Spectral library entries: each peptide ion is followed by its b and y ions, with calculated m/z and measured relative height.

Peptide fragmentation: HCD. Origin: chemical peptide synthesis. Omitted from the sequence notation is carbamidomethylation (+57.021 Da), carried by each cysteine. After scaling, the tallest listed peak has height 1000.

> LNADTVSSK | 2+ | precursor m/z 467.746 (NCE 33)
```text
147.113|190 y1
228.134|540 b2
234.145|290 y2
299.171|60 b3
321.177|970 y3
420.245|290 y4
521.293|640 y5
636.320|490 y6
707.357|1000 y7
821.400|810 y8
```

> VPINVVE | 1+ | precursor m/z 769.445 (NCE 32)
```text
197.128|190 b2
247.129|160 y2
310.213|70 b3
424.255|1000 b4
460.240|40 y4
523.324|660 b5
622.392|110 b6
670.377|90 y6
```

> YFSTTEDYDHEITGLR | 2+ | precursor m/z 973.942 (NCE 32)
```text
175.119|210 y1
288.203|30 y2
311.139|550 b2
345.224|200 y3
398.171|160 b3
446.272|450 y4
552.278|70 y9(2+)
559.356|340 y5
609.791|110 y10(2+)
674.312|110 y11(2+)
688.399|380 y6
724.836|330 y12(2+)
775.360|300 y13(2+)
818.876|800 y14(2+)
825.458|1000 y7
844.336|40 b7
892.410|290 y15(2+)
940.485|450 y8
1103.548|540 y9
1218.575|640 y10
1259.485|40 b10
1347.618|510 y11
1388.528|80 b11
1448.665|520 y12
1549.713|250 y13
1636.745|490 y14
```

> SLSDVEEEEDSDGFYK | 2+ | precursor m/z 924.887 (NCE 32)
```text
147.113|170 y1
201.123|970 b2
288.155|160 b3
310.176|430 y2
403.182|550 b4
457.245|160 y3
502.251|100 b5
514.266|760 y4
629.293|200 y5
631.293|40 b6
716.325|580 y6
760.336|40 b7
831.352|380 y7
960.395|450 y8
1089.437|540 y9
1218.480|650 y10
1347.522|1000 y11
1446.591|240 y12
1561.618|130 y13
1648.650|280 y14
```

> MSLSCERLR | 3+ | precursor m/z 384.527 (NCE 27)
```text
175.119|40 y1
219.080|20 b2
222.656|20 y3(2+)
288.203|10 y2
367.192|10 y5(2+)
410.708|150 y6(2+)
467.250|290 y7(2+)
510.766|1000 y8(2+)
```

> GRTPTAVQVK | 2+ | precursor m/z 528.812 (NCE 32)
```text
147.113|550 y1
214.130|90 b2
246.181|500 y2
292.661|60 b6(2+)
315.178|60 b3
342.195|360 b7(2+)
371.727|40 y7(2+)
374.240|120 y3
406.225|240 b8(2+)
422.250|20 y8(2+)
455.759|60 b9(2+)
473.308|50 y4
513.278|80 b5
544.345|30 y5
584.315|580 b6
645.393|10 y6
683.383|760 b7
742.446|110 y7
811.442|1000 b8
843.493|80 y8
910.510|310 b9
```

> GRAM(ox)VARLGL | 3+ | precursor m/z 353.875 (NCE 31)
```text
132.102|150 y1
189.123|80 y2
214.130|300 b2
216.605|50 b4(2+)
285.167|630 b3
302.207|30 y3
379.708|190 b7(2+)
432.202|420 b4
458.309|350 y4
464.761|70 b9(2+)
529.346|1000 y5
531.271|90 b5
628.414|280 y6
```

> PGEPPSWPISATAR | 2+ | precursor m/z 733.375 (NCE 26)
```text
155.081|20 b2
284.124|90 b3
381.177|50 b4
505.273|10 y5
543.291|20 y10(2+)
565.262|20 b6
591.817|1000 y11(2+)
715.410|170 y7
751.341|60 b7
901.489|30 y8
988.521|20 y9
1085.574|90 y10
1182.627|90 y11
```

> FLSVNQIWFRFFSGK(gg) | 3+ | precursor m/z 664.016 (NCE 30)
```text
261.156|1000 y1
318.177|450 y2
348.192|230 b3
405.209|360 y3
552.278|200 y4
772.394|230 y11(2+)
821.928|100 y12(2+)
836.935|210 b13(2+)
855.447|230 y6
865.444|570 y13(2+)
1002.516|470 y7
1188.595|880 y8
1301.679|210 y9
```

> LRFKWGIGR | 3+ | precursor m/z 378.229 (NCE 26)
```text
175.119|40 y1
232.140|150 y2
270.192|90 b2
273.182|50 b4(2+)
294.666|70 y5(2+)
345.224|150 y3
366.221|300 b5(2+)
394.732|50 b6(2+)
402.246|1000 y4
417.261|40 b3
451.274|10 b7(2+)
510.299|40 y8(2+)
545.356|530 b4
588.325|260 y5
731.435|10 b5
788.457|20 b6
```

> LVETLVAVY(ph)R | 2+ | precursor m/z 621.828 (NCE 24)
```text
175.119|40 y1
213.160|410 b2
342.202|130 b3
400.707|20 y6(2+)
418.149|170 y2
443.250|180 b4
515.752|100 y8(2+)
517.217|270 y3
556.334|230 b5
588.254|820 y4
655.403|120 b6
687.323|1000 y5
726.440|60 b7
800.407|260 y6
825.508|20 b8
901.454|340 y7
1030.497|470 y8
1129.565|30 y9
```

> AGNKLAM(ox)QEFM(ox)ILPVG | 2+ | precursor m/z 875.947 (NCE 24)
```text
175.108|20 y2
272.160|1000 y3
385.245|130 y4
480.234|10 b9(2+)
484.288|20 b5
553.769|50 b10(2+)
555.325|30 b6
627.286|740 b11(2+)
683.828|510 b12(2+)
702.360|30 b7
740.370|210 b13(2+)
788.897|60 b14(2+)
830.419|20 b8
838.431|50 b15(2+)
959.461|40 b9
1106.530|40 b10
1253.565|50 b11
1366.649|120 b12
1479.733|580 b13
```